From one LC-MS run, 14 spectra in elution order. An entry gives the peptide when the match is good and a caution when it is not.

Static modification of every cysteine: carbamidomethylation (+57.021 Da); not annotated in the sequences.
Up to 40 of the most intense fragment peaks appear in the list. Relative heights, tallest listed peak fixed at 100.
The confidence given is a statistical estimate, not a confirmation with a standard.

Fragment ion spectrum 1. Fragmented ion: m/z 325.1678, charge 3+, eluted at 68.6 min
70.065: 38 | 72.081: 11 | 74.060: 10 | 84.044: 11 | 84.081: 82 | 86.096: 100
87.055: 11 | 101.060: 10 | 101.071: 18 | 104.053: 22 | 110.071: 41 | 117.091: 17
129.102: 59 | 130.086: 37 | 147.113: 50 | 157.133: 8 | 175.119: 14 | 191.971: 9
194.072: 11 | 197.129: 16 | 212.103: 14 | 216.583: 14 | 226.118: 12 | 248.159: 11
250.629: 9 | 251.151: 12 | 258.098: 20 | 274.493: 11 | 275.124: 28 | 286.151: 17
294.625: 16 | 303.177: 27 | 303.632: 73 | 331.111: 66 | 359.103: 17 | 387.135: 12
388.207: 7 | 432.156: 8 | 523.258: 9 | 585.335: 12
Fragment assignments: none made
Match: no reliable match

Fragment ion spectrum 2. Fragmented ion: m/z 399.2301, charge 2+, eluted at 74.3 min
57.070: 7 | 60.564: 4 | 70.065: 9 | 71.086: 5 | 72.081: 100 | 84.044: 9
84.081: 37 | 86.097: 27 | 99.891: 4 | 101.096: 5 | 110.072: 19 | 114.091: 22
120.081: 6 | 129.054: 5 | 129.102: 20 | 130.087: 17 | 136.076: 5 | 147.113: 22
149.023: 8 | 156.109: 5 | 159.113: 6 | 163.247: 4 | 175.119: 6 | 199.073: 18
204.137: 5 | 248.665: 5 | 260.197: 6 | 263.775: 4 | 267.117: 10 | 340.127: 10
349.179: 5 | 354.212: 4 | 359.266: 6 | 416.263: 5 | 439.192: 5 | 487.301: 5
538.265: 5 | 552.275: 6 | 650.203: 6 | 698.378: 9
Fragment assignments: y1 147.113, y2 260.197, y3 359.266, y4^2+ 248.665, y6 698.378, b4 439.192, b5 538.265, y1-H2O 129.102, y1-NH3 130.087, a2 159.113, int. SDH 340.127, Imm-V 72.081, Imm-K-NH3 84.081, Imm-L/I 86.097, Imm-H 110.072
Match: VSDHVLK
Match confidence: high, 85%

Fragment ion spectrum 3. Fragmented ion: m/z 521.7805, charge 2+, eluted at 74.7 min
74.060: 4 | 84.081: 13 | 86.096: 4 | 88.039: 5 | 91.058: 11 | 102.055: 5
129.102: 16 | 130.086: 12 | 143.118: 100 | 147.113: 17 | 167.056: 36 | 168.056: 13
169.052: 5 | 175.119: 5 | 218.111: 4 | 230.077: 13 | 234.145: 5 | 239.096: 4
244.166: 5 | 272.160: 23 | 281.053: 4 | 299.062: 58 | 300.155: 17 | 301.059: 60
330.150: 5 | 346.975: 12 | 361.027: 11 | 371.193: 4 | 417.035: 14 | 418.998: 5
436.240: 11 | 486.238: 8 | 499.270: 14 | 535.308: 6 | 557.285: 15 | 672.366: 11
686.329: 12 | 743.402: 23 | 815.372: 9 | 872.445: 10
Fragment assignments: none made
Match: no reliable match

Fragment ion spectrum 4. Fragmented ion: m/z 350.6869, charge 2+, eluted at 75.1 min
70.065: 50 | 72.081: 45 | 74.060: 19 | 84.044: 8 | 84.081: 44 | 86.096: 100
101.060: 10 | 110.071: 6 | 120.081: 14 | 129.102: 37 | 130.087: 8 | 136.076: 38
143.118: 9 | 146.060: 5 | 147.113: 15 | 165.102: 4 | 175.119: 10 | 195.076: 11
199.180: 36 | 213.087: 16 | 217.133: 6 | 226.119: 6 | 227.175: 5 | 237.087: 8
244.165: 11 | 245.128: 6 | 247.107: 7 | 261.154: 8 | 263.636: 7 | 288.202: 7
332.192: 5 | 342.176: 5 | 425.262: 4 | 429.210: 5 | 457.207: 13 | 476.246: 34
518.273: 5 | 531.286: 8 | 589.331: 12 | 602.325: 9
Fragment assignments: none made
Match: no confident match

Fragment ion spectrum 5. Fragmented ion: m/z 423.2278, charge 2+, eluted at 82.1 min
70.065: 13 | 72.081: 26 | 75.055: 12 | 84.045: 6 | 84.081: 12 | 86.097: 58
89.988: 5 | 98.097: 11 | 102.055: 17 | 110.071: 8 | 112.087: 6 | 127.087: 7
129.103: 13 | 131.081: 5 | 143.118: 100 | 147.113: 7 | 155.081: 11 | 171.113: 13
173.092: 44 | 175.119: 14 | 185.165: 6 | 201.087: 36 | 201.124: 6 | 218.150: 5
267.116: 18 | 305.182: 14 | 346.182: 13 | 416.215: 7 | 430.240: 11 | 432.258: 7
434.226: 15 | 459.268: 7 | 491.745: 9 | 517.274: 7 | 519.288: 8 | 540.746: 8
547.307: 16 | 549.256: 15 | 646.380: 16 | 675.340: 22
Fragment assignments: y1 175.119, y4 430.240, y5 517.274, y7 675.340, b2 171.113, b5 416.215, a2 143.118, Imm-P 70.065, Imm-L/I 86.097, Imm-R-NH3 112.087
Match: GIGTSPTGR
Match confidence: low, 60%

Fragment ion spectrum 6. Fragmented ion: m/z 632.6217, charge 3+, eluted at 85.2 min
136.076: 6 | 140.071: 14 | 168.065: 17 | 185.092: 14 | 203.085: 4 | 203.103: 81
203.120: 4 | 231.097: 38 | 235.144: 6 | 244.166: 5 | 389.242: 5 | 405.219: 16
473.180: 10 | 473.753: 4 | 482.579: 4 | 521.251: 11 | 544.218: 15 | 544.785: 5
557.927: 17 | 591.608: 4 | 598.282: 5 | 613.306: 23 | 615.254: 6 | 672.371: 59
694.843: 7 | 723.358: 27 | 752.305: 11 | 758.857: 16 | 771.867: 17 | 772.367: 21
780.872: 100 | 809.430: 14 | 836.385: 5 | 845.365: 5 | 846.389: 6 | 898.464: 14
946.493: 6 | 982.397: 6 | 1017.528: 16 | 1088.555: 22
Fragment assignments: none made
Match: no reliable match

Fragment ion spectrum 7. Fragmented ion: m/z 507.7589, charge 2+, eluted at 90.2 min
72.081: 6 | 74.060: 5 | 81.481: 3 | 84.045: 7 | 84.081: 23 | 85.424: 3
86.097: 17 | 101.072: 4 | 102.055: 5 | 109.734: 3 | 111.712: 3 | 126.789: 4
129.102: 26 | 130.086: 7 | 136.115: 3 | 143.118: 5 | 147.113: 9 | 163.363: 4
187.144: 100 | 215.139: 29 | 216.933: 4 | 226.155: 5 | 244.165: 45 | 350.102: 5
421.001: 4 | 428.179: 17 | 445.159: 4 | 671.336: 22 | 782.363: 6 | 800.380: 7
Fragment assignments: y1 147.113, y2 244.165, y6 671.336, y7 800.380, b2 215.139, y1-H2O 129.102, y1-NH3 130.086, y2-H2O 226.155, y7-H2O 782.363, a1 74.060, a2 187.144, int. PNTD 428.179, Imm-E-H2O 84.045, Imm-K-NH3 84.081, Imm-L/I 86.097, Imm-E 102.055
Match: TIEPNTDPK
Match confidence: high, 85%

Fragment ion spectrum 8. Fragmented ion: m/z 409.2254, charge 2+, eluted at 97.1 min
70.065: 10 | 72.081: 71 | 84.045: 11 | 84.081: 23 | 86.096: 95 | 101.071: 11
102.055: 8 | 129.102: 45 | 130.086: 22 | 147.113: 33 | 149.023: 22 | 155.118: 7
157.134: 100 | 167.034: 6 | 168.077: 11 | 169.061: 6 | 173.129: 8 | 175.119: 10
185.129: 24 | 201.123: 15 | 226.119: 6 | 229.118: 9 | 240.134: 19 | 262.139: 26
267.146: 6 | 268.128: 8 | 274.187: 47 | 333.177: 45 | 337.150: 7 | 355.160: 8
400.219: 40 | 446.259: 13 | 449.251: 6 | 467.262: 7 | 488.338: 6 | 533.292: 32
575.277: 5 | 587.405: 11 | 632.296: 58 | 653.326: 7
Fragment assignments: y1 147.113, y2 262.139, y3 333.177, y4 446.259, y5 533.292, y5^2+ 267.146, y1-H2O 129.102, y1-NH3 130.086, b2-H2O 168.077, b2-NH3 169.061, b3-NH3 268.128, b4-NH3 355.160, b5-H2O 467.262, b7-H2O 653.326, a1 101.071, parent-H2O^2+ 400.219, int. IA-CO 157.134, int. SI-CO 173.129, int. IA 185.129, int. SI 201.123, Imm-V 72.081, Imm-Q-NH3 84.045, Imm-K-NH3 84.081, Imm-L/I 86.096
Match: QGVSIADK
Match confidence: high, 95%

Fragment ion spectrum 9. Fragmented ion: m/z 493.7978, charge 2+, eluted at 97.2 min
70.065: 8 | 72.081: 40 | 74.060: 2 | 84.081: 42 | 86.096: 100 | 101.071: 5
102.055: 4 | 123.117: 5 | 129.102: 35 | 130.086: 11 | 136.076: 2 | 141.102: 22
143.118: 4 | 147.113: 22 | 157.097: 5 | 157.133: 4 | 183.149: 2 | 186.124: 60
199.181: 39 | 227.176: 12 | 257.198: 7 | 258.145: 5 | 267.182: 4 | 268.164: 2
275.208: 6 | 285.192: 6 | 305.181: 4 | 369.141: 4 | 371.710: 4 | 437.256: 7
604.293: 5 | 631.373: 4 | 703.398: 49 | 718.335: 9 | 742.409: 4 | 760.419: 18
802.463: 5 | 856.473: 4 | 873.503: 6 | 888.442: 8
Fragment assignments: y1 147.113, y2 275.208, y5 631.373, y6 760.419, y7 873.503, y7^2+ 437.256, b2 227.176, y1-H2O 129.102, y1-NH3 130.086, y2-H2O 257.198, y6-H2O 742.409, y6-H2O^2+ 371.710, y7-NH3 856.473, a2 199.181, Imm-V 72.081, Imm-K-NH3 84.081, Imm-L/I 86.096, Imm-Q 101.071, Imm-E 102.055
Match: LLEQEVKK
Match confidence: high, 85%

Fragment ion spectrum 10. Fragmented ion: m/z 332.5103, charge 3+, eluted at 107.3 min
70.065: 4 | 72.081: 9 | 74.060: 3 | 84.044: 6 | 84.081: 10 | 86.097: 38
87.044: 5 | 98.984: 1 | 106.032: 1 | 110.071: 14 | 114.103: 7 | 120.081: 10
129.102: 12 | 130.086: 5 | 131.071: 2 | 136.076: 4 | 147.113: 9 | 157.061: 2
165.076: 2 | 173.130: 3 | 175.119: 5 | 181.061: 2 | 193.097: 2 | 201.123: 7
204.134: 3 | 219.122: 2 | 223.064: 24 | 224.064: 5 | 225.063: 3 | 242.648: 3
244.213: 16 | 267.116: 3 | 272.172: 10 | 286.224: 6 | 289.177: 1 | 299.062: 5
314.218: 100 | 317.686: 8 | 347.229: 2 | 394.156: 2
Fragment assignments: none made
Match: not identified

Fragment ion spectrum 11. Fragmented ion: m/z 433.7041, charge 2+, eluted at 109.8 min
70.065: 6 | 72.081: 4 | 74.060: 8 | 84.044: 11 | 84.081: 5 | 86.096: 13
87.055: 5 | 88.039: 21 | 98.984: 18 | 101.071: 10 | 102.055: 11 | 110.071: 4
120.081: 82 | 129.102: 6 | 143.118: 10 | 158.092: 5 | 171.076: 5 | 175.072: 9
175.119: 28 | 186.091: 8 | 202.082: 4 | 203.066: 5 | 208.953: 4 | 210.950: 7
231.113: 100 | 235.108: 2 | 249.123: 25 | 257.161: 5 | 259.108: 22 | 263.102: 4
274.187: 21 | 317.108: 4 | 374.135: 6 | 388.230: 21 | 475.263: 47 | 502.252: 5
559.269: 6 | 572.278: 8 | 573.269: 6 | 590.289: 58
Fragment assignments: y1 175.119, y2 274.187, y3 388.230, y4 475.263, y5 590.289, y1-NH3 158.092, y2-NH3 257.161, y5-H2O 572.278, b2-H2O 259.108, b3-H2O 374.135, a1 102.055, a2 249.123, int. DS-CO 175.072, int. SN 202.082, int. DS 203.066, int. FD-CO 235.108, int. FD 263.102, int. DSN 317.108, Imm-V 72.081, Imm-E-H2O 84.044, Imm-N 87.055, Imm-D 88.039, Imm-F 120.081
Match: EFDSNVR
Match confidence: high, 95%

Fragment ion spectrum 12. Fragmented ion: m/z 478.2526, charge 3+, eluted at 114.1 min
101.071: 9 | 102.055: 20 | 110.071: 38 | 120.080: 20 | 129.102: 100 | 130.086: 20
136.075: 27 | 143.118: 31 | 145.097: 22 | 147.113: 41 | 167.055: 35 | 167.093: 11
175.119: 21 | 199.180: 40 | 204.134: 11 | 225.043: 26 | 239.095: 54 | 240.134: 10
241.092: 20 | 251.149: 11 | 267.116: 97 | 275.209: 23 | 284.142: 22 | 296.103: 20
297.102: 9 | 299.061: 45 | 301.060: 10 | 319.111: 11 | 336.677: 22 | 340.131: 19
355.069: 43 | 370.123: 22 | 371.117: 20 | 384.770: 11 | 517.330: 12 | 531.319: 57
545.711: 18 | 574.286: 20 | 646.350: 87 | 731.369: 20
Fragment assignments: y1 147.113, y2 275.209, y4 517.330, y9^2+ 574.286, y1-H2O 129.102, y1-NH3 130.086, a2 145.097, Imm-E 102.055, Imm-H 110.071, Imm-Y 136.075
Match: ATLHNYSEIEKK
Match confidence: high, 90%

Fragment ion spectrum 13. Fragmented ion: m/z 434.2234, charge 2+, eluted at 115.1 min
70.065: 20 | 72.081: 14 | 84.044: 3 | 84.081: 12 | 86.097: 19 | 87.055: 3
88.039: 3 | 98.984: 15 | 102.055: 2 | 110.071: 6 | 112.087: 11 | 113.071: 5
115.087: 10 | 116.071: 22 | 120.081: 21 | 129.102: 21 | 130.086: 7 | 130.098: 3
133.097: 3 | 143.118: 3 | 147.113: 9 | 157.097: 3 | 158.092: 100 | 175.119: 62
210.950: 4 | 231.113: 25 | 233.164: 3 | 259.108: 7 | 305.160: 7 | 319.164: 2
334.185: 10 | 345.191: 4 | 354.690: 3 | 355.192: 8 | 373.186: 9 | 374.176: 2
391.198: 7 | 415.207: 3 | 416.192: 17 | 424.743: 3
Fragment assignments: none made
Match: no peptide assigned

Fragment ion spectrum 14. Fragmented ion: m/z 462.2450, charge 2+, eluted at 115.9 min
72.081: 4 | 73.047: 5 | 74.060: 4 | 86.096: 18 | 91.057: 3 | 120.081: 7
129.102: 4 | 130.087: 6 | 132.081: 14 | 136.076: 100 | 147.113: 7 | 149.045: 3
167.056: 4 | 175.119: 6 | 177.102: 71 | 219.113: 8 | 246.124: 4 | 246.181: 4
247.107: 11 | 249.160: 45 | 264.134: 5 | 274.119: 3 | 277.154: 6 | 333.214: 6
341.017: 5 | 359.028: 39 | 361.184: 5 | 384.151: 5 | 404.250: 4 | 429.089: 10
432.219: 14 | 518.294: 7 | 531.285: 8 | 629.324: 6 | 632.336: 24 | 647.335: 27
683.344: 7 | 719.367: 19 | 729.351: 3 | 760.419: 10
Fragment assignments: y1 147.113, y2 246.181, y3 333.214, y4 404.250, y5 518.294, y6 647.335, y7 760.419, b2 277.154, y1-H2O 129.102, y1-NH3 130.087, y6-H2O 629.324, a2 249.160, Imm-V 72.081, Imm-L/I 86.096, Imm-Y 136.076
Match: YLENASVK
Match confidence: very high, 99%

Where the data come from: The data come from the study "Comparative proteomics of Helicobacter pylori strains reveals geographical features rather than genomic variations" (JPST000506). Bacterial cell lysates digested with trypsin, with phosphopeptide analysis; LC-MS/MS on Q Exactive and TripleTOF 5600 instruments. The sample: organism: Helicobacter pylori. Peptides were generated by digestion with trypsin.